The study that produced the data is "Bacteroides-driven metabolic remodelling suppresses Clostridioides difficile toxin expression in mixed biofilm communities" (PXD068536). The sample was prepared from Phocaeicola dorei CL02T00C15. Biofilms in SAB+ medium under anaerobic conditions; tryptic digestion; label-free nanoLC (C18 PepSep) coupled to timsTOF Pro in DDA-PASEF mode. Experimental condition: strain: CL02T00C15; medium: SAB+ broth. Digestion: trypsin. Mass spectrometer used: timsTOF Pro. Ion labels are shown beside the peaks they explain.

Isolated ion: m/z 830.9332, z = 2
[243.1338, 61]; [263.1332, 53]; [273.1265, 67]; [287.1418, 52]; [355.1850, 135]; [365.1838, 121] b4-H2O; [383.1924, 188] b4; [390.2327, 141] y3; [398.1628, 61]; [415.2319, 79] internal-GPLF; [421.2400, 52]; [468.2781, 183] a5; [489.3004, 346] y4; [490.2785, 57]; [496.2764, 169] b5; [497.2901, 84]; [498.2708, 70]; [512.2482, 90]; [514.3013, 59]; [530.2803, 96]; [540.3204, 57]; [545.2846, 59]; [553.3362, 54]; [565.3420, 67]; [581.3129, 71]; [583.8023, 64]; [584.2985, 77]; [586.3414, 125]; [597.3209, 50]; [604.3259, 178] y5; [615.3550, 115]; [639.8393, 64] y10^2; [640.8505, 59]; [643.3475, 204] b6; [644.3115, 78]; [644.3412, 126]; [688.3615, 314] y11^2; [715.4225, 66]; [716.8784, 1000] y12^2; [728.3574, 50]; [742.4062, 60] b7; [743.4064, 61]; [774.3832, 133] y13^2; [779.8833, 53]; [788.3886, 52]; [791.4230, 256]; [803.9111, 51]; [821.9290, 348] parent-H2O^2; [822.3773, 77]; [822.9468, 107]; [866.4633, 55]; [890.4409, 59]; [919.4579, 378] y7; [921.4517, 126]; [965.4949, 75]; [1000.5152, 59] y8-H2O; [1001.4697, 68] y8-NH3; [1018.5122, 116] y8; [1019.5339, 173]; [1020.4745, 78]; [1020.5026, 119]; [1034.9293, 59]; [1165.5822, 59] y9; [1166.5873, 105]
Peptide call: LDGPLFVEWDVKDK [0.99]
Chemical formula: C78H117N17O23
Error: +0.6 ppm
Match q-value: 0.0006
Source protein: Lipoprotein (E1J06_13170, A0AAX2R576)
Protein positions: 252-265